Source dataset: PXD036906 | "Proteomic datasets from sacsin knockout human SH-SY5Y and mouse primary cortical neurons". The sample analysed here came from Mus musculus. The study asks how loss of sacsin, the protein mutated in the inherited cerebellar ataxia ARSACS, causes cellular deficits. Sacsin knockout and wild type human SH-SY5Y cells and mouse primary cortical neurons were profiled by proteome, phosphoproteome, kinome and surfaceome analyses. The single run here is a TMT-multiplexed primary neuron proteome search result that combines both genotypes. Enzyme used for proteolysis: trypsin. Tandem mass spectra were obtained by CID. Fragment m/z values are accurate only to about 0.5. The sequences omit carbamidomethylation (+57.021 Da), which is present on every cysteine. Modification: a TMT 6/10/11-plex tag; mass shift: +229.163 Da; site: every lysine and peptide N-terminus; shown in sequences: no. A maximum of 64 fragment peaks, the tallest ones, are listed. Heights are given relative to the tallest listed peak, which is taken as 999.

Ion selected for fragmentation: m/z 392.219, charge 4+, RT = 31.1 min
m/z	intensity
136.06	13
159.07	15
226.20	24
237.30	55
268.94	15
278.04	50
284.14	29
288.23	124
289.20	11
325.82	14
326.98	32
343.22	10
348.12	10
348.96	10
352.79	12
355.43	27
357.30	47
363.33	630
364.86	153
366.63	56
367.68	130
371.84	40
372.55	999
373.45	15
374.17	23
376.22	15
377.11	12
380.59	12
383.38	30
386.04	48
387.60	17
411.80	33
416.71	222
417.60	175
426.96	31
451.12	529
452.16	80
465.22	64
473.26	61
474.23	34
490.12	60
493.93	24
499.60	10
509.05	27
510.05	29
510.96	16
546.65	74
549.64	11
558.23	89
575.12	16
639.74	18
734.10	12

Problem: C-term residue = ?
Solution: Arginine (R)

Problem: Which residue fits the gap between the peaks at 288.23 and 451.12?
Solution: The distance between the peaks is 162.89, which fits the residue mass of tyrosine (Y), 163.06.

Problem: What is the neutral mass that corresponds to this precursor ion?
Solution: The calculation (m/z − 1.00728) × 4 returns 1564.847 Da.

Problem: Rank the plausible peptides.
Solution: HSHIQPWYLR
P(correct): 98%

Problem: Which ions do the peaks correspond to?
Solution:
m/z 226.20: y3++
m/z 288.23: y2
m/z 367.68: y5++
m/z 372.55: b7+++
m/z 416.71: b5++
m/z 451.12: y3
m/z 452.16: y3 iso1
m/z 465.22: b6++
m/z 558.23: b7++